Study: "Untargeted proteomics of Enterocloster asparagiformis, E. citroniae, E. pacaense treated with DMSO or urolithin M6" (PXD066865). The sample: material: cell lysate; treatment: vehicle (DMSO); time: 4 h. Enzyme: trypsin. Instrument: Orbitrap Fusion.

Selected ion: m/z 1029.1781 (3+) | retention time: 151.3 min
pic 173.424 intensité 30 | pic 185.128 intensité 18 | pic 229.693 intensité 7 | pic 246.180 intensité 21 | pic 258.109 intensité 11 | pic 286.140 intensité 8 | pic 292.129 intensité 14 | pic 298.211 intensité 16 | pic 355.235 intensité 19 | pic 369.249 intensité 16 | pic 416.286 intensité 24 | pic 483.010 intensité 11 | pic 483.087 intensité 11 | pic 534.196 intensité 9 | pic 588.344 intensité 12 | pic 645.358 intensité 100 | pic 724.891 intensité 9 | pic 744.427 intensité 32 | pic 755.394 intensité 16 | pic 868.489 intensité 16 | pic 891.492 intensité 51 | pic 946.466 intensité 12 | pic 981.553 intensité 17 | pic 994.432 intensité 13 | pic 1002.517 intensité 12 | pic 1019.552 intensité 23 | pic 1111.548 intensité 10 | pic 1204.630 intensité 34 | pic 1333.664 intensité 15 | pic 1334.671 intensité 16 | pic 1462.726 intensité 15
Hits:
1) IALAVDN[Deamidated]GILGYEMYQEGQQFVGGDGIVK - probable, 90%
Chemical formula: C138H213N33O45S; Precursor mass error: +0.3 ppm; Observed mass: 3084.512 Da; Stretches of unproven order: I1-A2, V5-G8, G11-Q16, G18-Q19, G24-D25, G26-I27, V28-K29
Peak identities:
246.180,y2
416.286,y4
588.344,y6
645.358,y7
744.427,y8
891.492,y9
1019.552,y10
1204.630,y12
1333.664,y13
185.128,b2
298.211,b3
369.249,b4
755.394,b8
868.489,b9
981.553,b10
1002.517,y10-NH3
258.109,int QE
286.140,int AVD
292.129,int YQ
355.235,int ALAV
1334.671,y13 isotope